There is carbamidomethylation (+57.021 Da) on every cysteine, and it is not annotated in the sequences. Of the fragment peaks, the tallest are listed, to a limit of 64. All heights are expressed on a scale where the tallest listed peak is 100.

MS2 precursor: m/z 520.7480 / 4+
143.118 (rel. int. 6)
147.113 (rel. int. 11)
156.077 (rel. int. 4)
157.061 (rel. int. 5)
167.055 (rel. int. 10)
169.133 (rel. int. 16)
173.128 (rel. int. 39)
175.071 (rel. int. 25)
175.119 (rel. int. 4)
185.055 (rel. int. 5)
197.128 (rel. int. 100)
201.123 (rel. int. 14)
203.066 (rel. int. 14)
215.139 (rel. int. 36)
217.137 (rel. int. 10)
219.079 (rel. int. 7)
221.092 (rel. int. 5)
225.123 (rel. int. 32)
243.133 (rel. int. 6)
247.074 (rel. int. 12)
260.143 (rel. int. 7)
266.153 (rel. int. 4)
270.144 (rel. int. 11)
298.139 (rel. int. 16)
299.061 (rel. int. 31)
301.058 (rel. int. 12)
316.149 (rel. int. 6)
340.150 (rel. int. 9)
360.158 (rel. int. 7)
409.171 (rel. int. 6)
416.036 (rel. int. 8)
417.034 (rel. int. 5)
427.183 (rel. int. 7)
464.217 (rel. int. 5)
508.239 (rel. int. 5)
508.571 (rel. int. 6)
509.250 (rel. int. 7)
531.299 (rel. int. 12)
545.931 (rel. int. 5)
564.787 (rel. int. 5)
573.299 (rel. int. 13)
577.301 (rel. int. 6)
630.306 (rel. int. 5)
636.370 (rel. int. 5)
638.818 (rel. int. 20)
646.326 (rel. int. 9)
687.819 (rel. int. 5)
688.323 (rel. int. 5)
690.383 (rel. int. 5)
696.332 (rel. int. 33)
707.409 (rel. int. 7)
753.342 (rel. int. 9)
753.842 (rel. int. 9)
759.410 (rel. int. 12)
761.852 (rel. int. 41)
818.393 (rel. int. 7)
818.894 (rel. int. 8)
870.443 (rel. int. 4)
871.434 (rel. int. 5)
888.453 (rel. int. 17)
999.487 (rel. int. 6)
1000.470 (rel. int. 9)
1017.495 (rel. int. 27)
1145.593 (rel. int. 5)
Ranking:
1. ELDSLMDMKEELDRNNK (very strong)
PTMs: none; Calculated monoisotopic mass: 2078.9613 Da; Mass error: +0.8 ppm; Explained intensity: 67%; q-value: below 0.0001; From protein: Myosin-9 (LOC127357124, A0A8C4IEE6); Protein positions: 1492-1508; Neutral mass: 2078.963 Da; Order not fixed by the main ion series: E1-L2, D3-S4, R14-N16
Ions assigned: 147.113 (y(1)); 173.128 (int SL-28); 175.071 (int DS-28); 185.055 (int DS-18); 201.123 (int SL); 203.066 (int DS); 215.139 (a(2)); 219.079 (int MD-28); 225.123 (b(2)-18); 243.133 (b(2)); 247.074 (int MD); 260.143 (int MK); 266.153 (y(4)^2); 298.139 (int LDS-18); 316.149 (int LDS); 340.150 (b(3)-18); 360.158 (int LMD); 427.183 (b(4)-18); 508.239 (y(12)^3); 508.571 (y(12)^3 isotope); 509.250 (y(8)^2); 531.299 (y(4)); 545.931 (y(13)^3); 564.787 (y(9)-17^2); 573.299 (y(9)^2); 630.306 (y(10)-17^2); 638.818 (y(10)^2); 646.326 (y(5)); 687.819 (y(11)-17^2); 688.323 (y(11)-17^2 isotope); 696.332 (y(11)^2); 753.342 (y(12)-17^2); 753.842 (y(12)-17^2 isotope); 759.410 (y(6)); 761.852 (y(12)^2); 818.393 (y(13)^2); 818.894 (y(13)^2 isotope); 870.443 (y(7)-18); 888.453 (y(7)); 999.487 (y(8)-18); 1000.470 (y(8)-17); 1017.495 (y(8)); 1145.593 (y(9))

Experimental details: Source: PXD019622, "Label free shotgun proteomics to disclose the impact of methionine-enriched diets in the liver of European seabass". The origin of the sample is Dicentrarchus labrax. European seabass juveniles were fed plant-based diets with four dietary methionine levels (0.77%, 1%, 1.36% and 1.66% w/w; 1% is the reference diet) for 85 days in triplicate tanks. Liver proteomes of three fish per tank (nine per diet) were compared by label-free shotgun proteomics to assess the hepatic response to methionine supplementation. Sample conditions: material: liver; time: 85 days of feeding. Proteins were subjected to digestion with trypsin. The instrument in this experiment was Q Exactive.